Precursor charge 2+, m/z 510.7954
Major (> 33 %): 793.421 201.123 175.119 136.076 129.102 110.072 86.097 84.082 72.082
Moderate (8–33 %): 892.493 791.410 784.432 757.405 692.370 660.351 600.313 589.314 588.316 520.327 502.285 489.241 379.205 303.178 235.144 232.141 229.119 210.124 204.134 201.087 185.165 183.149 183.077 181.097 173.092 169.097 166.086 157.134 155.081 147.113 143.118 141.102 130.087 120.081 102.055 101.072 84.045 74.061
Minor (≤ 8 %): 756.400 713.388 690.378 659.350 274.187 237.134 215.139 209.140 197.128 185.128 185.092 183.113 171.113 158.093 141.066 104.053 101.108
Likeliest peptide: KVTGDFVVR
Reliability: very high
Precursor error: -0.1 ppm
Share of listed intensity explained: 30%
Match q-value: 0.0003
Source protein: DUF2381 family protein (MXAN_2400, Q1D9Q3)
Position in protein: 199-207
Order not shown by the fragments: G4-D5, F6-V7
Ion assignments: 72.082 = imm. V | 74.061 = imm. T | 84.082 = imm. K-NH3 | 101.108 = a1 | 120.081 = imm. F | 158.093 = y1-NH3 | 175.119 = y1 | 274.187 = y2 | 502.285 = parent-NH3^2+ | 520.327 = y4 | 692.370 = y6 | 793.421 = y7 | 892.493 = y8

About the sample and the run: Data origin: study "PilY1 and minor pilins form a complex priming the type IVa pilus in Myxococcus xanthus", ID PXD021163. The sample was obtained from Myxococcus xanthus DK 1622. The sample: strain: DK1622 derivative. The digesting enzyme was trypsin. Instrument = Q Exactive.